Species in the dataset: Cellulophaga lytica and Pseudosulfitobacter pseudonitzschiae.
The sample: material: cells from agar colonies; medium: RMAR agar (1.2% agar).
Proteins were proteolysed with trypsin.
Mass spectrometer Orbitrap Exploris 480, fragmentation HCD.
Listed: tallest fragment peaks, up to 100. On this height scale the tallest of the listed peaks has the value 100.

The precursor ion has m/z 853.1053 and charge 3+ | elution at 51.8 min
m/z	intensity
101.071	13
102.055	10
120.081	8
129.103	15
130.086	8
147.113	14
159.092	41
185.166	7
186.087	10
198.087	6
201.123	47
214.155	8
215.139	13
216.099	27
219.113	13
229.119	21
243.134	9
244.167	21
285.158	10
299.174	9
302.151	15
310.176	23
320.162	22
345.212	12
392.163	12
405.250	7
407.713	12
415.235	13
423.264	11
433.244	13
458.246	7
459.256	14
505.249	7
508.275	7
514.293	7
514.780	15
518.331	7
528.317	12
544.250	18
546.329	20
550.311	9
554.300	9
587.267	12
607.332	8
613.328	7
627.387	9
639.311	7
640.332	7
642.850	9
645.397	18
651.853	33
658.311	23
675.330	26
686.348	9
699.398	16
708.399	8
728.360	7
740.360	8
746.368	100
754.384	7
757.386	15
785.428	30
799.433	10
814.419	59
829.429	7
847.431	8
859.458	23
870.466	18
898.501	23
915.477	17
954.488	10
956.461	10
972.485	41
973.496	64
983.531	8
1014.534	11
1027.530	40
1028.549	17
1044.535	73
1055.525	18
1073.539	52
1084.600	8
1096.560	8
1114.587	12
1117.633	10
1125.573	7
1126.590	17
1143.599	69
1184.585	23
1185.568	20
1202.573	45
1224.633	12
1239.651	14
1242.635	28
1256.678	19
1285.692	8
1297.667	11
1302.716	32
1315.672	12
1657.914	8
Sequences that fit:
#1 DLWEKILESQIETGTPYMLYK (very high)
Modified residues: none
Elemental formula: C118H181N25O36S
Monoisotopic mass: 2556.2822 Da
Precursor mass error: +4.6 ppm
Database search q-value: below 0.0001
Protein match: Ribonucleoside-diphosphate reductase (Celly_1670, F0RAT8)
Peak assignments:
147.113	y1
310.176	y2
423.264	y3
554.300	y4
814.419	y6
407.713	y6++
915.477	y7
972.485	y8
1073.539	y9
1202.573	y10
1315.672	y11
229.119	b2
544.250	b4
785.428	b6
898.501	b7
1027.530	b8
1114.587	b9
1242.635	b10
129.103	y1-H2O
130.086	y1-NH3
405.250	y3-H2O
954.488	y8-H2O
1055.525	y9-H2O
1184.585	y10-H2O
1185.568	y10-NH3
1297.667	y11-H2O
1096.560	b9-H2O
1224.633	b10-H2O
201.123	a2
847.431	precursor-NH3+++
392.163	int. PYM
505.249	int. PYML
101.071	immonium Q
102.055	immonium E
159.092	immonium W
Probably co-isolated: FATILVNSSLANAIVANIATDNTPK [z=3] - b2 219.113, y2 244.167, b3 320.162, y3 345.212, b4 433.244, y4 459.256, b5 546.329, b6 645.397, y6 675.330, y7 746.368, y8 859.458, y9 973.496, y10 1044.535, b11 1117.633, y11 1143.599, b13 1302.716